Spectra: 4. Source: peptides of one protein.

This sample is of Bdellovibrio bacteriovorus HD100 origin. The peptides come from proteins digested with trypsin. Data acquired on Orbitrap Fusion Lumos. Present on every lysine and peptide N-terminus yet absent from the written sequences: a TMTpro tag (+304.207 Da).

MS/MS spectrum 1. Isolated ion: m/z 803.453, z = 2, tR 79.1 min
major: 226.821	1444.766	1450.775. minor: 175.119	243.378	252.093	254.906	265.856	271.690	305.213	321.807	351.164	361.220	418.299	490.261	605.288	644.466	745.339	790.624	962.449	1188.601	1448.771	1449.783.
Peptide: ILILEDDESVR [99%]
Ions assigned: 175.12 (y1), 361.22 (y3), 490.26 (y4), 605.29 (y5), 962.45 (y8), 1188.60 (y10), 418.30 (b1), 644.47 (b3), 305.21 (cleaved tag)

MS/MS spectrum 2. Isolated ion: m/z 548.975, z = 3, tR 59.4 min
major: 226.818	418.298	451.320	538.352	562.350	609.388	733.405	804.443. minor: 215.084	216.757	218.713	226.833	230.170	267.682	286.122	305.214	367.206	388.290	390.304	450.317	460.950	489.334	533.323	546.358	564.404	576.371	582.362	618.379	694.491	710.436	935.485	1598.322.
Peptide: LAEDAMTASK [99%]
Ions assigned: 451.32 (y1), 538.35 (y2), 609.39 (y3), 710.44 (y4), 418.30 (b1), 489.33 (b2), 618.38 (b3), 733.41 (b4), 804.44 (b5), 935.49 (b6), 390.30 (a1), 305.21 (cleaved tag)

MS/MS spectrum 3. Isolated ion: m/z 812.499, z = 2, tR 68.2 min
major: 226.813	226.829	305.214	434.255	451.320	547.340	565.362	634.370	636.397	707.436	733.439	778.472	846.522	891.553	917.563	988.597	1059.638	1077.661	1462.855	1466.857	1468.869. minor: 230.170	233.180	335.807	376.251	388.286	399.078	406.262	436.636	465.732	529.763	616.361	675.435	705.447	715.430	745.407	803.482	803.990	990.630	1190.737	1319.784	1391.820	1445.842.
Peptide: EISVLAAANK [99%]
Ions assigned: 451.32 (y1), 565.36 (y2), 636.40 (y3), 707.44 (y4), 778.47 (y5), 891.55 (y6), 990.63 (y7), 1077.66 (y8), 1190.74 (y9), 434.26 (b1), 547.34 (b2), 634.37 (b3), 733.44 (b4), 846.52 (b5), 917.56 (b6), 988.60 (b7), 1059.64 (b8), 616.36 (b3-H2O), 715.43 (b4-H2O), 406.26 (a1), 705.45 (a4), 803.48 (precursor-H2O^2), 803.99 (precursor-NH3^2), 305.21 (cleaved tag)

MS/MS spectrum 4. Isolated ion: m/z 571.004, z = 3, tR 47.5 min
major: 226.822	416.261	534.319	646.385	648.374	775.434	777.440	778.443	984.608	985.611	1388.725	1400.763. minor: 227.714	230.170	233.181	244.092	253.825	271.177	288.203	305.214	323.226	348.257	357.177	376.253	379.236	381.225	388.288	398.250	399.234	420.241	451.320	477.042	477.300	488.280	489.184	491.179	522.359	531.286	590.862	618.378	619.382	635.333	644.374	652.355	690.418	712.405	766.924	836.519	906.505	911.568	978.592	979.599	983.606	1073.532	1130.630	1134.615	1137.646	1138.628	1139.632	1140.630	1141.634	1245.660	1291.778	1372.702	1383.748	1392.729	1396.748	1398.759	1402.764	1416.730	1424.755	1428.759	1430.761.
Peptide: DTNKIDQIR [99%]
Ions assigned: 288.20 (y2), 416.26 (y3), 531.29 (y4), 644.37 (y5), 1291.78 (y8), 646.39 (y8^2), 420.24 (b1), 635.33 (b3), 534.32 (b4^2), 590.86 (b5^2), 648.37 (b6^2), 712.41 (b7^2), 271.18 (y2-NH3), 398.25 (y3-H2O), 399.23 (y3-NH3), 357.18 (internal-IDQ), 305.21 (cleaved tag)

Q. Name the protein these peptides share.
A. Two-component response regulator (Bd2402, Q6MKI8).

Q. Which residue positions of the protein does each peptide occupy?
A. ILILEDDESVR (8-18), LAEDAMTASK (467-476), DTNKIDQIR (477-485), EISVLAAANK (613-622).

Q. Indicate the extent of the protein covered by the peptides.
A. 6%, that is 40 of 642 residues.